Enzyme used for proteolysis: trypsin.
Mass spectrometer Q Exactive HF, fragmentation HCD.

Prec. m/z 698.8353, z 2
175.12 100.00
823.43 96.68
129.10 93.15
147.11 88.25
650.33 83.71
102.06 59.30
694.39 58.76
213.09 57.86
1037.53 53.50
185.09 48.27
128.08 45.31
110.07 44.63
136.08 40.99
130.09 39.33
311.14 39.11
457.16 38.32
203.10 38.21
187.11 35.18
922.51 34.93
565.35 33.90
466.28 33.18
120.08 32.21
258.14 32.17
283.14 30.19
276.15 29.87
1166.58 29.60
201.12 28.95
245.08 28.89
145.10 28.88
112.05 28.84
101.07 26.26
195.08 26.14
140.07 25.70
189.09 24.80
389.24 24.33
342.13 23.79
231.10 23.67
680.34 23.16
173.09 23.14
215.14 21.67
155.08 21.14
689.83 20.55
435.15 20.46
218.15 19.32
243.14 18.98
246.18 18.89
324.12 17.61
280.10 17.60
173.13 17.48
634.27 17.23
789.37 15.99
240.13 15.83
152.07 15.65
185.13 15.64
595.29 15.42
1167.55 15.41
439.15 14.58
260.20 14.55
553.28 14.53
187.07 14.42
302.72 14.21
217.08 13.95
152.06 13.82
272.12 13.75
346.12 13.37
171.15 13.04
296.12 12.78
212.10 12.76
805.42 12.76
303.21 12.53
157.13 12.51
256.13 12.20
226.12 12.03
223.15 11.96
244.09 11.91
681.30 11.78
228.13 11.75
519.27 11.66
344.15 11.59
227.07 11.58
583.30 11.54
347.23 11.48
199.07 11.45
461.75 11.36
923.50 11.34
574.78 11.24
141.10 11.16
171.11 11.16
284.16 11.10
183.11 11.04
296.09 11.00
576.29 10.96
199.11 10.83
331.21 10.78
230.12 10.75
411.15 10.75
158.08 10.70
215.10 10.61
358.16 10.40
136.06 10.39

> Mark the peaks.
175.12,y1
303.21,y2
466.28,y3
565.35,y4
694.39,y5
823.43,y6
922.51,y7
461.75,y7++
1037.53,y8
519.27,y8++
1166.58,y9
231.10,b2
805.42,y6-H2O
574.78,y9-H2O++
213.09,b2-H2O
342.13,b3-H2O
457.16,b4-H2O
102.06,a1
203.10,a2
689.83,prec-H2O++
344.15,int(EDV)
346.12,int(TED)
358.16,int(VEE)
136.08,imm Y

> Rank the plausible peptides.
ETEDVEEVYKR
ID confidence: 0.99

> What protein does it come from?
Large ribosomal subunit protein mL52 (CELE_Y95D11A.1, Q9U1P7, Caenorhabditis elegans), residues 108 to 118.

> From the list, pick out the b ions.
b2.

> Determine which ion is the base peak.
The identity of the m/z 175.12 peak is y1: the last residue (R), charge 1+.